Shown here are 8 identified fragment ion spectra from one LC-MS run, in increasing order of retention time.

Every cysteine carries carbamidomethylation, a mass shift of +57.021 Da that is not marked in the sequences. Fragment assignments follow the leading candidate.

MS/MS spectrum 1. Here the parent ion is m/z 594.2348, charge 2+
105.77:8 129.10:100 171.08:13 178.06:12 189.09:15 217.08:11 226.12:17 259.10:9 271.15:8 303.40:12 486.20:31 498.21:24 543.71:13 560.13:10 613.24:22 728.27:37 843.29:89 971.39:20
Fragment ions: 189.09 [a2], 217.08 [b2], 486.20 [y7 2+], 498.21 [y3], 543.71 [y8 2+], 613.24 [y4], 728.27 [y5], 843.29 [y6], 971.39 [y7]
Assignment: TDKDDDYCR (prob. 0.99)
Precursor neutral mass: 1186.455 Da

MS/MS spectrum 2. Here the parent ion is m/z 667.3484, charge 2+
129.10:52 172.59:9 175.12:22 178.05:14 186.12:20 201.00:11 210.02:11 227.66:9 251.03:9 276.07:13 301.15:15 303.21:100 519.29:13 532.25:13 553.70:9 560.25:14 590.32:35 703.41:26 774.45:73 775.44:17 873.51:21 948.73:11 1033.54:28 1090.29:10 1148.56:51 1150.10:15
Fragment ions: 175.12 [y1], 186.12 [b2], 276.07 [int. DC], 301.15 [b3], 303.21 [y2], 519.29 [y4], 532.25 [a5], 560.25 [b5], 590.32 [y5], 703.41 [y6], 774.45 [y7], 873.51 [y8], 1033.54 [y9], 1148.56 [y10]
Assignment: GKDCVAIATDKR (prob. 0.99)
Precursor neutral mass: 1332.682 Da

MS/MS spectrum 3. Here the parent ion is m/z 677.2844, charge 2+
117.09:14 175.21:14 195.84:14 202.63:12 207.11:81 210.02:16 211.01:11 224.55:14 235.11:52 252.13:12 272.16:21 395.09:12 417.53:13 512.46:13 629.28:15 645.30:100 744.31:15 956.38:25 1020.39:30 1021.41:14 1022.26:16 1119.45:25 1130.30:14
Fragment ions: 207.11 [a2], 235.11 [b2], 629.28 [y5], 744.31 [y6], 1020.39 [y8], 1119.45 [y9]
Assignment: SFVEM(ox)DSHEEK (prob. 0.90)
Precursor neutral mass: 1352.554 Da

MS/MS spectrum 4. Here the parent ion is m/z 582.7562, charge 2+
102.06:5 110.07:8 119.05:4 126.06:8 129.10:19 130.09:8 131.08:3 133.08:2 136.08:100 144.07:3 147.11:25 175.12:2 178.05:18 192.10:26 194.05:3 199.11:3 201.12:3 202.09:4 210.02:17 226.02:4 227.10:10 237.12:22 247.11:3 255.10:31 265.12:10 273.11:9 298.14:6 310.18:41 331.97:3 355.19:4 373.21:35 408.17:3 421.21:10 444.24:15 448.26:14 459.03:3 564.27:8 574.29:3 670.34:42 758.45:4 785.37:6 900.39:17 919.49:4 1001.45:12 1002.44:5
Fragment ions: 102.06 [imm E], 129.10 [y1-H2O], 130.09 [y1-NH3], 136.08 [imm Y], 147.11 [y1], 199.11 [int. PE-CO], 227.10 [int. PE], 237.12 [a2], 247.11 [b2-H2O], 265.12 [b2], 298.14 [int. PEA], 355.19 [y3-H2O], 373.21 [y3], 444.24 [y4], 670.34 [y6], 785.37 [y7], 900.39 [y8]
Assignment: YTDDPEAPEK (prob. 0.99)
Precursor neutral mass: 1163.498 Da

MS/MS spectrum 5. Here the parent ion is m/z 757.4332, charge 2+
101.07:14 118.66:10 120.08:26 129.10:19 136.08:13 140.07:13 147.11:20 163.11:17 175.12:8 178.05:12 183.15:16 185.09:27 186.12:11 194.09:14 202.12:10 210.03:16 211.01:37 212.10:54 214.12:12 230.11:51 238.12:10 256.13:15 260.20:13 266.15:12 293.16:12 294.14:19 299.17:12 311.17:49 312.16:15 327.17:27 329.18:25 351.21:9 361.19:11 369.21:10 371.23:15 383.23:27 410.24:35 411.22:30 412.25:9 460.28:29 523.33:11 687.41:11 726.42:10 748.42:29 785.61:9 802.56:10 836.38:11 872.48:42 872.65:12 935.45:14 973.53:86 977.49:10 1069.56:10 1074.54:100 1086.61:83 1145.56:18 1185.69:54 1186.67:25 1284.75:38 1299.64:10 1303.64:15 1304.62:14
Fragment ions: 101.07 [a1], 129.10 [y1-H2O], 147.11 [y1], 202.12 [a2], 212.10 [b2-H2O], 230.11 [b2], 260.20 [y2], 299.17 [int. ANL], 311.17 [b3-H2O], 312.16 [b3-NH3], 329.18 [b3], 371.23 [y3-H2O], 410.24 [b4-H2O], 411.22 [b4-NH3], 460.28 [y4], 523.33 [b5-H2O], 687.41 [y6], 748.42 [prec-H2O 2+], 872.48 [y8], 973.53 [y9], 1086.61 [y10], 1185.69 [y11], 1284.75 [y12]
Assignment: QTVVLTNANLAELK (prob. 0.99)
Precursor neutral mass: 1512.852 Da

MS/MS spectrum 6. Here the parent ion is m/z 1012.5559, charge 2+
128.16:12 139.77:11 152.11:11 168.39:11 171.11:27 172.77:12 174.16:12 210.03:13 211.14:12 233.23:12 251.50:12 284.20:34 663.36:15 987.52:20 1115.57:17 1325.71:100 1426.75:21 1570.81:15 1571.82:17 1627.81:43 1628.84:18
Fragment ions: 171.11 [b2], 211.14 [int. PL], 284.20 [b3], 663.36 [y11 2+], 987.52 [y8], 1115.57 [y9], 1325.71 [y11], 1426.75 [y12], 1570.81 [y14], 1571.82 [y14 isotope], 1627.81 [y15]
Assignment: VALLGGSTPLQQEQQSLVR (prob. 0.90)
Precursor neutral mass: 2023.097 Da

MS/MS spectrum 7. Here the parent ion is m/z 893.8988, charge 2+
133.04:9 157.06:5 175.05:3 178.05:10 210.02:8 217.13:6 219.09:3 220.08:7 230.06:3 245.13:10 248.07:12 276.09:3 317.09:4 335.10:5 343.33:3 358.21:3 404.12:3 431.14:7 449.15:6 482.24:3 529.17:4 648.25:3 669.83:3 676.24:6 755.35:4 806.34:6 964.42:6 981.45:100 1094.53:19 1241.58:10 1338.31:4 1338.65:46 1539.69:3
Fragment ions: 133.04 [a1], 217.13 [int. PF-CO], 220.08 [a2], 230.06 [b2-H2O], 245.13 [int. PF], 248.07 [b2], 317.09 [b3-H2O], 335.10 [b3], 358.21 [int. PFL], 431.14 [b4-H2O], 449.15 [b4], 482.24 [y4], 529.17 [b5-NH3], 669.83 [y11 2+], 676.24 [b6-NH3], 755.35 [y6], 806.34 [b7], 964.42 [y8-NH3], 981.45 [y8], 1094.53 [y9], 1241.58 [y10], 1338.65 [y11]
Assignment: CSSNPFLPECLGSYR (prob. 0.99)
Precursor neutral mass: 1785.783 Da

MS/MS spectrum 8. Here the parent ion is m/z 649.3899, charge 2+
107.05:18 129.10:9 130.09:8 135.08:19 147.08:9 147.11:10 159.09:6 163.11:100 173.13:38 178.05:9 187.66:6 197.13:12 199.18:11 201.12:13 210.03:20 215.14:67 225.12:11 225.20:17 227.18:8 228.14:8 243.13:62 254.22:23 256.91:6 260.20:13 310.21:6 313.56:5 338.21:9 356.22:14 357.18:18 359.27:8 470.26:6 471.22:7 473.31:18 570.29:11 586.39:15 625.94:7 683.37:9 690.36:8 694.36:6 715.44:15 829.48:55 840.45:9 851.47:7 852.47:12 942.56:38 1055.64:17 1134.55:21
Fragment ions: 129.10 [y1-H2O], 130.09 [y1-NH3], 147.11 [y1], 199.18 [int. LI-CO], 215.14 [a2], 225.12 [b2-H2O], 227.18 [int. LI], 228.14 [int. LN], 243.13 [b2], 260.20 [y2], 338.21 [b3-H2O], 356.22 [b3], 357.18 [int. LNE], 359.27 [y3], 471.22 [int. NEIN], 473.31 [y4], 586.39 [y5], 715.44 [y6], 829.48 [y7], 942.56 [y8], 1055.64 [y9]
Assignment: ELILNEINVLK (prob. 0.99)
Precursor neutral mass: 1296.765 Da

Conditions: Digestion of the proteins employed trypsin. How were the spectra acquired? On Q Exactive, using HCD.